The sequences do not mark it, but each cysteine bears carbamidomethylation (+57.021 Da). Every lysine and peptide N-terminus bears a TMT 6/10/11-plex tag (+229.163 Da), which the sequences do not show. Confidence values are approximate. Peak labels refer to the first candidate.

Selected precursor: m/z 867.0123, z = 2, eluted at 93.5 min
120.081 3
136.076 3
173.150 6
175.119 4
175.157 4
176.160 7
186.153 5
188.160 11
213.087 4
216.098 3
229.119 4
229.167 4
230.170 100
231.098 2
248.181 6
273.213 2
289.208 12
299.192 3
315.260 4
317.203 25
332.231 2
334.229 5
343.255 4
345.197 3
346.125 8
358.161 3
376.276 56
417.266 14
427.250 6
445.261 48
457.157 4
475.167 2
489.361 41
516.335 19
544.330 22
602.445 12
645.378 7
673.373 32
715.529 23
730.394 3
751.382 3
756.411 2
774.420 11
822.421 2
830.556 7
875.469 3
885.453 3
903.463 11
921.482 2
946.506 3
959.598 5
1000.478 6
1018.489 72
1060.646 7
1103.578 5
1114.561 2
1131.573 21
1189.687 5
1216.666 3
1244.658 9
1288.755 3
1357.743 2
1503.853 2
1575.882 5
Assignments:
* 376.276 = y1 +K
* 489.361 = y2 +L
* 602.445 = y3 +I
* 715.529 = y4 +L
* 830.556 = y5 +D
* 959.598 = y6 +E
* 1060.646 = y7 +T
* 1189.687 = y8 +E
* 1288.755 = y9 +V
* 317.203 = b1 +S
* 445.261 = b2 +Q
* 544.330 = b3 +V
* 673.373 = b4 +E
* 774.420 = b5 +T
* 903.463 = b6 +E
* 1018.489 = b7 +D
* 1131.573 = b8 +L
* 1244.658 = b9 +I
* 1357.743 = b10 +L
* 427.250 = b2-18
* 756.411 = b5-18
* 885.453 = b6-18
* 1000.478 = b7-18
* 289.208 = a1
* 417.266 = a2
* 516.335 = a3
* 645.378 = a4
* 875.469 = a6
* 1103.578 = a8
* 1216.666 = a9
* 213.087 = internal ET-18
* 229.119 = internal VE
* 231.098 = internal ET
* 346.125 = internal TED
* 358.161 = internal EDL
* 475.167 = internal ETED
* 230.170 = cleaved tag
Putative peptide: SQVETEDLILK
Certainty: almost certain, 99%
Mods: only the fixed ones
Chemical formula: C71[13C]8H135N15[15N]2O25
Calculated monoisotopic mass: 1732.0024 Da
Mass error: +4.4 ppm
Share of listed intensity explained: 85%
Bonds covered: 10 of 10
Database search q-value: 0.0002
From protein: Aquaporin-4 (Aqp4, P55088)
Organism: Mus musculus
Observed mass: 1732.010 Da

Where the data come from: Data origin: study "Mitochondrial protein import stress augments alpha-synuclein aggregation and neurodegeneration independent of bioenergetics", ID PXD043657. The sample was taken from Mus musculus. Digestion was done with trypsin. What were the spectra measured on? Orbitrap Fusion Lumos.